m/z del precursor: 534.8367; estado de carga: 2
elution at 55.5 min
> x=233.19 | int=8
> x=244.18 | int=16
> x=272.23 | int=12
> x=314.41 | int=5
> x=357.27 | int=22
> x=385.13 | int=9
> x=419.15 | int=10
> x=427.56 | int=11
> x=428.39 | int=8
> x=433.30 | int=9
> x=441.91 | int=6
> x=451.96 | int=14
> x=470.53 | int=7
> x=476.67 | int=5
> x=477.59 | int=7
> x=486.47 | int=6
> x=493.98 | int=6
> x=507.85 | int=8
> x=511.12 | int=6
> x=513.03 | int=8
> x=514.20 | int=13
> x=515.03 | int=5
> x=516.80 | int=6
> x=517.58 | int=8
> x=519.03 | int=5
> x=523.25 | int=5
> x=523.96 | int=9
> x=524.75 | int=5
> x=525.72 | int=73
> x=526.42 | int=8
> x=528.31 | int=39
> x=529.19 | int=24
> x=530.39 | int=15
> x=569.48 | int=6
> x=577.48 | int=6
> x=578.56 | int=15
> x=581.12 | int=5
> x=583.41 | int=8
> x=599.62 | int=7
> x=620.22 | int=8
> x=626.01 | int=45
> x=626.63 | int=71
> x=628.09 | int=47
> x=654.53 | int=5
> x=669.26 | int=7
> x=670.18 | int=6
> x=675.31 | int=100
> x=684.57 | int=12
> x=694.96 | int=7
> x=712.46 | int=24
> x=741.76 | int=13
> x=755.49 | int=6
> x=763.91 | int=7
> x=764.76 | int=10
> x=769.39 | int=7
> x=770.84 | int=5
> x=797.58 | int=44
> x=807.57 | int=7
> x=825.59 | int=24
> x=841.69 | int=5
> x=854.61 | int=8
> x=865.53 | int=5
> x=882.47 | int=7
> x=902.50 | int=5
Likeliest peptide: DGVLTLIIPK (0.99)
PTMs: none; Molecular formula: C50H89N11O14; Calculated monoisotopic mass: 1067.6590 Da; Mass error: -0.2 ppm
Ion assignments:
357.27,y3
583.41,y5
684.57,y6
797.58,y7
272.23,b3
385.13,b4
712.46,b7
825.59,b8
807.57,b8-H2O
244.18,y2 or a3
525.72,p-H2O++

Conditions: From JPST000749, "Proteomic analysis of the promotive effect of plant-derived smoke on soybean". Sample conditions: organism: Glycine max (soybean). The enzyme used for digestion was trypsin. The data come from LTQ Orbitrap. Fragments were measured at unit resolution, so match them within 0.5 m/z.